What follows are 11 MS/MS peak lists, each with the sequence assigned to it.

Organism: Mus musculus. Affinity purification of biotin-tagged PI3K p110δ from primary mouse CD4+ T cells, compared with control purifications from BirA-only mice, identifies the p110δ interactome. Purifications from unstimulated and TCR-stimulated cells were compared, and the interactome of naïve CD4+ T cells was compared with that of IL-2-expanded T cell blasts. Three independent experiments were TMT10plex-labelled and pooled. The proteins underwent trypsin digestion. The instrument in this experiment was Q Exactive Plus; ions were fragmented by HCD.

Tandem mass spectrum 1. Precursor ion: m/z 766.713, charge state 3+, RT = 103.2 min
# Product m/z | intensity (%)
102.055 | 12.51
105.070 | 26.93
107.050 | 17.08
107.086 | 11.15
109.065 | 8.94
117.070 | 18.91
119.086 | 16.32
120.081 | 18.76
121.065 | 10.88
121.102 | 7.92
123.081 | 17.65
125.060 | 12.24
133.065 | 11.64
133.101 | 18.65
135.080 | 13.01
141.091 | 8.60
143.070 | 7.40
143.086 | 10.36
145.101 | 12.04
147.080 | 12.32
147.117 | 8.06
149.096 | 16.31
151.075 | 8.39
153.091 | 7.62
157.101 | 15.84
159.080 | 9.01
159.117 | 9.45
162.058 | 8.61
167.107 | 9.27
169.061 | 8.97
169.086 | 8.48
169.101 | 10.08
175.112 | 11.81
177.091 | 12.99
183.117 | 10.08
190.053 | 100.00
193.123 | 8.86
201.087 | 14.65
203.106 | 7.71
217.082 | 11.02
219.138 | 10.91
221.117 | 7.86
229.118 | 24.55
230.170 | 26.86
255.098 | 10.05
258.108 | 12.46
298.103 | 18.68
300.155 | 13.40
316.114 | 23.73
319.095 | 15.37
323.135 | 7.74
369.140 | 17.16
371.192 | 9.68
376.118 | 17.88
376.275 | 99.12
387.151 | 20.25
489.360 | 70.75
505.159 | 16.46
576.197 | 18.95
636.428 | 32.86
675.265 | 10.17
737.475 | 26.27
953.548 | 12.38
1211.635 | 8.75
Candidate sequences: {"[Acetyl]-M[Oxidation]EGEAVEAIVEESETFIK[TMT6plex]": "99%"}
Formula: C97[13C]4H161N20[15N]O37S
Theoretical neutral mass: 2297.1188 Da
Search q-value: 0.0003
Organism: Mus musculus
Assignments: 190.053 b1, 376.275 y1, 489.360 y2, 636.428 y3, 230.170 intact tag, 737.475 y4, 229.118 int(VE), 316.114 int(EGE), 387.151 int(EGEA), 576.197 b5, 120.081 imm F, 298.103 int(EGE-H2O), 376.118 b3, 505.159 b4, 319.095 b2, 201.087 int(EA), 300.155 int(EAV), 102.055 imm E, 258.108 int(GEA), 953.548 y6, 217.082 int(ES), 675.265 b6, 255.098 b2-CH4SO, 371.192 int(AVEA), 1211.635 y8, 162.058 a1

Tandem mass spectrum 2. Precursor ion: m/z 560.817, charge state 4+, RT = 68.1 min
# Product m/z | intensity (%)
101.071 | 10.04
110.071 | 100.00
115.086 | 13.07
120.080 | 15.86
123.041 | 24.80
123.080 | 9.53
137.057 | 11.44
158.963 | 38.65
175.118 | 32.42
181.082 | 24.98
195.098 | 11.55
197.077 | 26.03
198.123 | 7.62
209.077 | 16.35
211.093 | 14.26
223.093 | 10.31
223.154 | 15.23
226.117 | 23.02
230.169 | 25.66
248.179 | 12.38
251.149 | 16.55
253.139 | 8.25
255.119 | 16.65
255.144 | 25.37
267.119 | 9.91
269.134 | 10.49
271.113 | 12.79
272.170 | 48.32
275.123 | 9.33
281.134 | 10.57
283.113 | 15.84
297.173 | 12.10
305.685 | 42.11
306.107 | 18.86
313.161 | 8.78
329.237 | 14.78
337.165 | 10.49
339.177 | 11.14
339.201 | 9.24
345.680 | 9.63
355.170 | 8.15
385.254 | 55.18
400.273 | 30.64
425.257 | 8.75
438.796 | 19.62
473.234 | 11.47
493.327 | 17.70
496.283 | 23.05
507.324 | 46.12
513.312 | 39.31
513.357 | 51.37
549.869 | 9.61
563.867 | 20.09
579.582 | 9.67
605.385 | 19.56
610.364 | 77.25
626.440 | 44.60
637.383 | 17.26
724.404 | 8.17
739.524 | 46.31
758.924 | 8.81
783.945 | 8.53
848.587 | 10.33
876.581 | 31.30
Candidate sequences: {"[TMT6plex]-VAILLHHIM[Oxidation]QDNPQLPR": "99%"}
Formula: C97[13C]4H167N28[15N]O26S
Theoretical neutral mass: 2239.2462 Da
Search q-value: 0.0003
Organism: Mus musculus
Assignments: 110.071 imm H, 610.364 y5, 385.254 y3, 513.357 b3, 272.170 y2, 739.524 b5, 507.324 b7^2, 626.440 b4, 305.685 y5^2, 513.312 y4, 175.118 y1, 876.581 b6, 400.273 b2, 230.169 intact tag, 255.144 y2-NH3, 496.283 y4-NH3, 226.117 int(PQ), 563.867 b8^2, 438.796 b6^2, 637.383 b9^2, 251.149 int(LH), 223.154 int(LH-CO), 329.237 b1, 297.173 y5-NH3^2, 848.587 a6, 101.071 imm Q, 275.123 int(HH), 339.201 int(PQL), 758.924 b11^2, 425.257 b9^3, 724.404 y6, 198.123 int(PQ-CO)

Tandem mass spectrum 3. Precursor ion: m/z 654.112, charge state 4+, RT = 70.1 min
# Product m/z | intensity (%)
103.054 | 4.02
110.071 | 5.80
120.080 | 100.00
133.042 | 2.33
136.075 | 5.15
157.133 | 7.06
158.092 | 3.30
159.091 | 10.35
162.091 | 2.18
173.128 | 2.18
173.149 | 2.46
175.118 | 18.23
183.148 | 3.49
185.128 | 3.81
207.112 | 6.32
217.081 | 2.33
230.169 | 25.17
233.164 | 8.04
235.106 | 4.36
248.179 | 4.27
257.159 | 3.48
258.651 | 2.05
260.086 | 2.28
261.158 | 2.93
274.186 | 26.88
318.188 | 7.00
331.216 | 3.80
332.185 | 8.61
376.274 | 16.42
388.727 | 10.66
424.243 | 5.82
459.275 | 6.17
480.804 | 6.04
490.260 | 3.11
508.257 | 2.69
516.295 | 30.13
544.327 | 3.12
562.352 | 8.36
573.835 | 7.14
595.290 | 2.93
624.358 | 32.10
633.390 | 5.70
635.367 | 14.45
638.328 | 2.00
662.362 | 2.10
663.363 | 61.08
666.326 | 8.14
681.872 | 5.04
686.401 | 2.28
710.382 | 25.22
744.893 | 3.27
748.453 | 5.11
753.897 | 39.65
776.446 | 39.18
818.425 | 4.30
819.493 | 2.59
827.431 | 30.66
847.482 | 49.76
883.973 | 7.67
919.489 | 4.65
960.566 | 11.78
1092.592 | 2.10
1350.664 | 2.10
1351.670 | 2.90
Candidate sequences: {"[TMT6plex]-TQGFLALFSGDTGEIK[TMT6plex]SEVR": "99%"}
Formula: C111[13C]8H191N27[15N]2O36
Theoretical neutral mass: 2612.4216 Da
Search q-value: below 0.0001
Organism: Mus musculus
Assignments: 120.080 imm F, 663.363 b4, 847.482 b6, 753.897 y12^2, 776.446 b5, 624.358 y9^2, 827.431 y13^2, 516.295 b3, 274.186 y2, 710.382 y11^2, 230.169 intact tag, 175.118 y1, 635.367 a4, 960.566 b7, 233.164 int(FL-CO), 883.973 y14^2, 573.835 y8^2, 157.133 int(LA-CO), 207.112 int(FS-CO), 459.275 b2, 480.804 y6^2, 748.453 a5, 681.872 y10^2, 919.489 y15^2, 235.106 int(FS), 818.425 y13-H2O^2, 185.128 int(LA), 331.216 b1, 257.159 y2-NH3, 158.092 y1-NH3, 744.893 y12-H2O^2, 490.260 y4, 261.158 int(FL), 819.493 a6, 217.081 int(DT), 260.086 int(SGD)

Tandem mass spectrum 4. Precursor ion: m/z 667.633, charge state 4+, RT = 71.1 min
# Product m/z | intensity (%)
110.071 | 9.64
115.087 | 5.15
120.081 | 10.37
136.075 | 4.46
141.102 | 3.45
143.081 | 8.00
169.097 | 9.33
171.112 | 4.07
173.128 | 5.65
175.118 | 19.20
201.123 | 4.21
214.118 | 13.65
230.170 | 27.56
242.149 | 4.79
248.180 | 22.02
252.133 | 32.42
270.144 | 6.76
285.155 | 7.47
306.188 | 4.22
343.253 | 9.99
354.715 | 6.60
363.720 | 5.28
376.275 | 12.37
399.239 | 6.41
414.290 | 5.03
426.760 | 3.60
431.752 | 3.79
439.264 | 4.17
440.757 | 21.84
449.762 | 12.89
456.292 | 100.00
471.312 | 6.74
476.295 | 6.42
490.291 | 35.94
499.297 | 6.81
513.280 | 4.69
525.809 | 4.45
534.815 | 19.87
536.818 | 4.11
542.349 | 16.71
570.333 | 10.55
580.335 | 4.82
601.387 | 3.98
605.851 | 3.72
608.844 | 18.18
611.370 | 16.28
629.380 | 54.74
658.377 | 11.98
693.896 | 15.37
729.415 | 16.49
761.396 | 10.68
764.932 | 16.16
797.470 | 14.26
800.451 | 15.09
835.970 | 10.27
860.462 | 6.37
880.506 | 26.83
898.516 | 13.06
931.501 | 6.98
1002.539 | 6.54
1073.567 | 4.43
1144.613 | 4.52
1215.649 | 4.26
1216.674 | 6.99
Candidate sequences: {"[TMT6plex]-LAGASPATVAAAAAVGSGSK[TMT6plex]DPLAR": "99%"}
Formula: C110[13C]8H201N31[15N]2O36
Theoretical neutral mass: 2666.5121 Da
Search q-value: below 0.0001
Organism: Mus musculus
Assignments: 456.292 y4, 629.380 b5, 252.133 int(PAT-H2O), 230.170 intact tag, 880.506 b8-H2O, 175.118 y1, 608.844 y10^2, 542.349 b4, 729.415 y13^2, 611.370 b5-H2O, 764.932 y14^2, 693.896 y12^2, 800.451 y15^2, 797.470 b7, 214.118 int(AAA), 898.516 b8, 658.377 y11^2, 835.970 y16^2, 343.253 b1, 169.097 int(PA), 143.081 int(AA), 285.155 int(AAAA), 1216.674 y10, 499.297 y7-H2O^2, 270.144 int(PAT), 471.312 b3, 173.128 int(TV-CO), 115.087 int(AA-CO), 414.290 b2, 580.335 y9^2, 242.149 int(VAA), 201.123 int(TV), 536.818 y8^2, 171.112 int(VA), 601.387 a5, 141.102 int(PA-CO)

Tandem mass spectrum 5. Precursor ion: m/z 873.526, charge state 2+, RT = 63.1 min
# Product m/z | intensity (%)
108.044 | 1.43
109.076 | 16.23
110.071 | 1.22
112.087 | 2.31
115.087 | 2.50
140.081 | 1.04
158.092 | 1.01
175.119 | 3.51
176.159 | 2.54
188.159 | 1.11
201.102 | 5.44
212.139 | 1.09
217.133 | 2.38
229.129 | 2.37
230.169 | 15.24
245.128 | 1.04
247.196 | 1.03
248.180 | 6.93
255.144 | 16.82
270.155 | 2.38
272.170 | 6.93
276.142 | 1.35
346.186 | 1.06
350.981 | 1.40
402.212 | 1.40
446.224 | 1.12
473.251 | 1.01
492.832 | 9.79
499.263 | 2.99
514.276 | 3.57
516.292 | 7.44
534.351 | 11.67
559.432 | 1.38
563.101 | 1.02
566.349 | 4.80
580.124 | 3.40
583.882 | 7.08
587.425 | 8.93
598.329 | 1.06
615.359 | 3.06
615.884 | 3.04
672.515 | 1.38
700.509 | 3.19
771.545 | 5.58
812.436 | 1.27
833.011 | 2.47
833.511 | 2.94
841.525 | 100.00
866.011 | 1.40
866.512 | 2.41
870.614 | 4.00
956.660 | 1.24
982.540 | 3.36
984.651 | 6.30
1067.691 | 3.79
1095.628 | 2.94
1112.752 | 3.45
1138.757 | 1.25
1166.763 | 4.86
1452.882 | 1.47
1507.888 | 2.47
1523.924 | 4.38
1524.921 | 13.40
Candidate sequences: {"[TMT6plex]-K[TMT6plex]LAVNM[Oxidation]VPFPR": "99%"}
Formula: C75[13C]8H138N18[15N]2O18S
Theoretical neutral mass: 1745.0428 Da
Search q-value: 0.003
Assignments: 841.525 precursor-CH4SO^2, 255.144 y2-NH3, 230.169 intact tag, 492.832 b5^2, 587.425 b1, 516.292 y4, 272.170 y2, 984.651 b5, 771.545 b3, 1166.763 b7-CH4SO, 566.349 b6^2, 870.614 b4, 1067.691 b6-CH4SO, 175.119 y1, 982.540 y9-CH4SO, 700.509 b2, 615.359 y5, 615.884 b7^2, 499.263 y4-NH3, 1095.628 y10-CH4SO, 112.087 imm R-NH3, 402.212 y3-NH3, 559.432 a1, 672.515 a2, 812.436 y7-CH4SO, 956.660 a5, 598.329 y5-NH3, 158.092 y1-NH3

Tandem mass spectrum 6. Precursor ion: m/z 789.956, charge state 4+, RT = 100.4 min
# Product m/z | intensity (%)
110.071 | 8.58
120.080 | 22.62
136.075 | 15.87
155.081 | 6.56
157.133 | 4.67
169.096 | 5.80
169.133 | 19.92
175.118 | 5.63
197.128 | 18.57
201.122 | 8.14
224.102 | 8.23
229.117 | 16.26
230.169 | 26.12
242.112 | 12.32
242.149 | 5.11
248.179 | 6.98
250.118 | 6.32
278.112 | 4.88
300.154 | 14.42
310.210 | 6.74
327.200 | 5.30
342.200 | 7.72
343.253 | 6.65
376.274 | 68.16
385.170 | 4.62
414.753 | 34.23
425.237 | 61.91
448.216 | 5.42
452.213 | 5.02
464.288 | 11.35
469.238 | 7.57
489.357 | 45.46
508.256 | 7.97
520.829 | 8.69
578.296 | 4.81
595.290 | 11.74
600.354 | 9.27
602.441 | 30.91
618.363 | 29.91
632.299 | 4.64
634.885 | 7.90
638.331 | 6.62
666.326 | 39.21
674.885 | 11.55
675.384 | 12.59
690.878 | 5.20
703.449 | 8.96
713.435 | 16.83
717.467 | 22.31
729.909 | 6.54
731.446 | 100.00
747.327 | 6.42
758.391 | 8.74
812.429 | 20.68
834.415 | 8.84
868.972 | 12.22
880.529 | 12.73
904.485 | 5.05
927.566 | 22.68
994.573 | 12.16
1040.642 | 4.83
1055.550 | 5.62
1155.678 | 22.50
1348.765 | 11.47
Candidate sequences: {"[TMT6plex]-ISTSLPVLDLIDAIQPGSINYDLLK[TMT6plex]": "99%"}
Formula: C139[13C]8H244N30[15N]2O43
Theoretical neutral mass: 3155.8099 Da
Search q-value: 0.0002
Organism: Mus musculus
Assignments: 731.446 b5, 376.274 y1, 425.237 int(PVLD), 489.357 y2, 602.441 y3, 618.363 b4, 230.169 intact tag, 927.566 b7, 1155.678 b9, 717.467 y4, 169.133 int(PV-CO), 197.128 int(PV), 713.435 b5-H2O, 229.117 int(LD), 136.075 imm Y, 300.154 int(IDA), 880.529 y5, 675.384 y10^2+i, 242.112 int(PGS), 994.573 y6, 674.885 y10^2, 1348.765 y10, 600.354 b4-H2O, 703.449 a5, 224.102 int(PGS-H2O), 201.122 int(SL), 342.200 int(LDL), 469.238 int(PGSIN), 310.210 int(LPV), 343.253 b1, 155.081 int(PG), 729.909 y11-H2O^2, 250.118 int(NY-CO), 242.149 int(IQ), 278.112 int(NY), 1040.642 b8, 632.299 int(PGSINY)

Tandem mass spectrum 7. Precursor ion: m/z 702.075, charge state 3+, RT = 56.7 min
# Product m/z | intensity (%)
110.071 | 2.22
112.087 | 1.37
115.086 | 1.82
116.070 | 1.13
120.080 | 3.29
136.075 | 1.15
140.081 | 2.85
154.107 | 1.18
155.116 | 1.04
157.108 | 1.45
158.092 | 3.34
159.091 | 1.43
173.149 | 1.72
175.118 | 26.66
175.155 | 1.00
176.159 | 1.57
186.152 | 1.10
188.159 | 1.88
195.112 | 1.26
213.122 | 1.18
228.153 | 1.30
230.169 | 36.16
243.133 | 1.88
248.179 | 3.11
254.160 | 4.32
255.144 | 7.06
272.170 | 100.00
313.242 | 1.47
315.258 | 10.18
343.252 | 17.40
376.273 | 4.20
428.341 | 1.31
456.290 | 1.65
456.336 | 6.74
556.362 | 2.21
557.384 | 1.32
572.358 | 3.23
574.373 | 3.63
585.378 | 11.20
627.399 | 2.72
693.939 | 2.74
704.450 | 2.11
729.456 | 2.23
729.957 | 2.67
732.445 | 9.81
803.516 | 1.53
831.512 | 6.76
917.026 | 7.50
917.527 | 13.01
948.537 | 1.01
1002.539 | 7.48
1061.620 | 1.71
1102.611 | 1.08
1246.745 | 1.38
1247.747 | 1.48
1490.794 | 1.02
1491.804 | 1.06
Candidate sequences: {"[TMT6plex]-IIEFVPTK[TMT6plex]APYDPR": "99%"}
Formula: C94[13C]8H160N20[15N]2O25
Theoretical neutral mass: 2103.2134 Da
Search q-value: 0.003
Organism: Mus musculus
Assignments: 272.170 y2, 230.169 intact tag, 175.118 y1, 343.252 b1, 917.527 b12^2+i, 585.378 b3, 315.258 a1, 732.445 b4, 917.026 b12^2, 255.144 y2-NH3, 831.512 b5, 456.336 b2, 254.160 y2-H2O, 158.092 y1-NH3, 120.080 imm F, 693.939 b8^2, 627.399 int(PTK[TMT6plex]A), 729.957 b9^2+i, 729.456 b9^2, 556.362 int(PTK[TMT6plex]), 704.450 a4, 243.133 int(IE), 803.516 a5, 157.108 y1-H2O, 112.087 imm R-NH3, 557.384 a3, 428.341 a2, 136.075 imm Y

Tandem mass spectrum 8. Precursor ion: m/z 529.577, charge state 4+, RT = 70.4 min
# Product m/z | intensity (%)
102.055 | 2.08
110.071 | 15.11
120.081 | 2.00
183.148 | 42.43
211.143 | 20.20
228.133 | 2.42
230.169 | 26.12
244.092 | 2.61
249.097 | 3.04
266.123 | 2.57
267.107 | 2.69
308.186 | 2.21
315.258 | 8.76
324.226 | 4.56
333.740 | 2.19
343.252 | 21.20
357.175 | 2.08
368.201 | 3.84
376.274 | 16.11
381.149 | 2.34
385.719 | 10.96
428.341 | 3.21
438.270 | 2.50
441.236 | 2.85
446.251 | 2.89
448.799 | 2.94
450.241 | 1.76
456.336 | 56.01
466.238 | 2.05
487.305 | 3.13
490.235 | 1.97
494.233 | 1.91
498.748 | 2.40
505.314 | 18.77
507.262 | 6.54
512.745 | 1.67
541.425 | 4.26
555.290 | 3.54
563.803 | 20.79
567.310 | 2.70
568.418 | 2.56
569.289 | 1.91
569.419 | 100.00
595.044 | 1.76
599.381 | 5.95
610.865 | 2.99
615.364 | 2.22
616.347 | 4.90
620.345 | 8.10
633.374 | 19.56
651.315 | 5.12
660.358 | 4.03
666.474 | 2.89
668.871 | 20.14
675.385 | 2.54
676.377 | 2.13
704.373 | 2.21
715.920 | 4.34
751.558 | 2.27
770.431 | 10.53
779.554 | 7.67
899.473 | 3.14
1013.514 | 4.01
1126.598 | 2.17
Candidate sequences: {"[TMT6plex]-ILLPLPILNEHQEK[TMT6plex]": "99%"}
Formula: C93[13C]8H169N21[15N]2O25
Theoretical neutral mass: 2114.2869 Da
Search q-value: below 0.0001
Organism: Mus musculus
Assignments: 569.419 b3, 456.336 b2, 183.148 int(LP-CO), 230.169 intact tag, 343.252 b1, 563.803 y7^2, 211.143 int(LP), 668.871 y9^2, 633.374 y3, 505.314 y2, 376.274 y1, 110.071 imm H, 385.719 y4^2, 770.431 y4, 315.258 a1, 620.345 y8^2, 779.554 b5, 507.262 y6^2, 616.347 y3-NH3, 324.226 int(LLP), 541.425 a3, 660.358 y9-NH3^2, 1013.514 y6, 555.290 y7-NH3^2, 428.341 a2, 899.473 y5, 487.305 y2-H2O, 249.097 int(EH-H2O), 446.251 y9^3, 666.474 b4, 441.236 y5-H2O^2, 567.310 int(PILNE), 267.107 int(EH), 244.092 int(NE), 266.123 int(HQ), 438.270 int(PILN), 228.133 int(LN), 498.748 y6-NH3^2, 381.149 int(NEH), 751.558 a5, 615.364 y3-H2O, 704.373 int(PILNEH), 308.186 y3-H2O^2, 1126.598 y7, 102.055 imm E, 357.175 int(LNE), 494.233 int(LNEH), 450.241 y5^2

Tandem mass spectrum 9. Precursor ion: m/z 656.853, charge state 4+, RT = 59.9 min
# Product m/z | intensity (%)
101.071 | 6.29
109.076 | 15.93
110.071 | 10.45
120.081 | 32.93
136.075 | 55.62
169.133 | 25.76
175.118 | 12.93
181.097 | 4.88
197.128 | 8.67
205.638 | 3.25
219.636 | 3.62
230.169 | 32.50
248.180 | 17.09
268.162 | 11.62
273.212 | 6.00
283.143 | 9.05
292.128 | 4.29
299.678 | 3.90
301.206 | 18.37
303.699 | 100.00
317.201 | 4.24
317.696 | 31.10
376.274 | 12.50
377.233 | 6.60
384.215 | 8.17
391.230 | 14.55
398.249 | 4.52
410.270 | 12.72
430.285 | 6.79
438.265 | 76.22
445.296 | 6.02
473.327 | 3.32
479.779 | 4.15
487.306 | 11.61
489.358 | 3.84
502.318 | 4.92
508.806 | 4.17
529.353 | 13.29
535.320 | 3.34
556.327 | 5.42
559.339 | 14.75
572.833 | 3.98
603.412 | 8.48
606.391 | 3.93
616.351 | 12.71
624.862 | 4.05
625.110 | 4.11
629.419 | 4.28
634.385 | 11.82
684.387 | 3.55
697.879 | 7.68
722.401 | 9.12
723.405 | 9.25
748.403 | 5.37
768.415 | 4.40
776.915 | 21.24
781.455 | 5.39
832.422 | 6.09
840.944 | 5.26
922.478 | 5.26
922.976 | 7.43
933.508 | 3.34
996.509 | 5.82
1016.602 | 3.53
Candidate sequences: {"[TMT6plex]-AHPVFYQGTYSQALNDAK[TMT6plex]R": "99%"}
Formula: C113[13C]8H184N30[15N]2O33
Theoretical neutral mass: 2623.3913 Da
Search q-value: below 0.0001
Organism: Mus musculus
Assignments: 438.265 b2, 136.075 imm Y, 120.081 imm F, 230.169 intact tag, 317.696 b4^2, 169.133 int(PV-CO), 776.915 y12^2, 301.206 b1, 391.230 b5^2, 175.118 y1, 410.270 a2, 616.351 y9^2, 634.385 b4, 268.162 b3^2, 110.071 imm H, 197.128 int(PV), 603.412 y3, 697.879 y10^2, 922.976 y14^2+i, 101.071 imm Q, 273.212 a1, 781.455 b5, 748.403 y11^2, 840.944 y13^2, 922.478 y14^2, 292.128 int(YQ), 508.806 y7^2, 572.833 y8^2, 606.391 a4, 219.636 b2^2, 1016.602 y7, 535.320 b3

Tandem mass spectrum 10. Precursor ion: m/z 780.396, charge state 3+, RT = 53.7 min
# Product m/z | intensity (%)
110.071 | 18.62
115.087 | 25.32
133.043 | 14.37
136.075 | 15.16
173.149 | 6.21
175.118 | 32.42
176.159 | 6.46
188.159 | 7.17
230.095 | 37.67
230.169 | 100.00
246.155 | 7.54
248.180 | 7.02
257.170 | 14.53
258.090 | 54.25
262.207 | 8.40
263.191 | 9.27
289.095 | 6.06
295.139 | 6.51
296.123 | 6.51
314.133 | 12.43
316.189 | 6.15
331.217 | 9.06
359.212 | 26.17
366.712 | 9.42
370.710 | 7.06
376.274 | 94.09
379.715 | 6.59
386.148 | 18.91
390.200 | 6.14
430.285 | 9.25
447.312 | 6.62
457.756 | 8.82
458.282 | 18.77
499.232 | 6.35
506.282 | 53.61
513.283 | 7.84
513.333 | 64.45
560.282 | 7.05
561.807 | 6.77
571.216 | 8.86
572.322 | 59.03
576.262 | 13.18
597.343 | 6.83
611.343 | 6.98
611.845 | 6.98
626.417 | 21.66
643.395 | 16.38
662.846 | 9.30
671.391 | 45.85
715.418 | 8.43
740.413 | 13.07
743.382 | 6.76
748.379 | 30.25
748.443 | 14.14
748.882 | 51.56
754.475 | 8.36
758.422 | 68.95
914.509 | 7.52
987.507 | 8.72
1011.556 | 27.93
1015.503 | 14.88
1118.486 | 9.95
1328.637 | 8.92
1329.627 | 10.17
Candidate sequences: {"[TMT6plex]-EVNVSPC[Carbamidomethyl]PTDPC[Carbamidomethyl]QLHK[TMT6plex]": "99%"}
Formula: C94[13C]8H165N25[15N]2O31S2
Theoretical neutral mass: 2338.1815 Da
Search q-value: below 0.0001
Organism: Mus musculus
Assignments: 230.169 intact tag, 376.274 y1, 758.422 b5, 513.333 y2, 572.322 b3, 258.090 int(PC[Carbamidomethyl]), 506.282 y6^2, 671.391 b4, 230.095 int(PC[Carbamidomethyl]-CO), 1011.556 y6, 359.212 b1, 626.417 y3, 386.148 int(PC[Carbamidomethyl]Q), 458.282 b2, 110.071 imm H, 643.395 a4, 1015.503 b7, 257.170 y2^2, 133.043 imm C(cam), 740.413 b5-H2O, 314.133 int(PTD), 662.846 y9^2, 430.285 a2, 331.217 a1, 1328.637 b10, 571.216 int(PC[Carbamidomethyl]PTD), 457.756 y5^2, 987.507 a7, 754.475 y4, 914.509 y5, 296.123 int(PTD-H2O), 499.232 int(PC[Carbamidomethyl]QL), 289.095 int(C[Carbamidomethyl]Q)

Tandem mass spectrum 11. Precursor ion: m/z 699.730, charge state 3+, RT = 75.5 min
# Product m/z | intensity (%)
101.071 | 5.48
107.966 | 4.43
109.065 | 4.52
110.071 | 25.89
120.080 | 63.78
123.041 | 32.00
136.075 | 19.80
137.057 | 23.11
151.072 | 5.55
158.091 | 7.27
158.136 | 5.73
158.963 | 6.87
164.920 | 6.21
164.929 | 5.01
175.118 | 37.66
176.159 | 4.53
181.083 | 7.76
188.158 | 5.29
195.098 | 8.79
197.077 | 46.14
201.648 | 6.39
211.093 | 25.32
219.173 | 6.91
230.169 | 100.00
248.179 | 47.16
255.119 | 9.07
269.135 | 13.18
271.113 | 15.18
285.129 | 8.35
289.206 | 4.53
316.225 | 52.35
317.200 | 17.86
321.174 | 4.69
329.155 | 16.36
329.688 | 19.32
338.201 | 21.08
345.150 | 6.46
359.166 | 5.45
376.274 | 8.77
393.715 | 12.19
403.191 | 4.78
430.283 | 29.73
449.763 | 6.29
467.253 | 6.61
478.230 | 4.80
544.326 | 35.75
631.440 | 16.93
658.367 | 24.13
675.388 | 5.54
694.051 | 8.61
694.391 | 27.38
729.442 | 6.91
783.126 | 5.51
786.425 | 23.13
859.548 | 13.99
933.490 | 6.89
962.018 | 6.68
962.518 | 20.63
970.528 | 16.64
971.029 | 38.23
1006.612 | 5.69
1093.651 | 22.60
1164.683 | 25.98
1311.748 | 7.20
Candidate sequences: {"[TMT6plex]-SLNNQFASFIDK[TMT6plex]VR": "99%"}
Formula: C89[13C]8H155N23[15N]2O26
Theoretical neutral mass: 2096.1784 Da
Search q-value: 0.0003
Assignments: 230.169 intact tag, 120.080 imm F, 316.225 y3^2, 175.118 y1, 544.326 b3, 430.283 b2, 1164.683 y8, 658.367 b4, 786.425 b5, 1093.651 y7, 317.200 b1, 631.440 y3, 859.548 y5, 694.051 precursor-NH3^3, 158.091 y1-NH3, 1311.748 y9, 729.442 y4-NH3, 933.490 b6, 1006.612 y6, 101.071 imm Q, 289.206 a1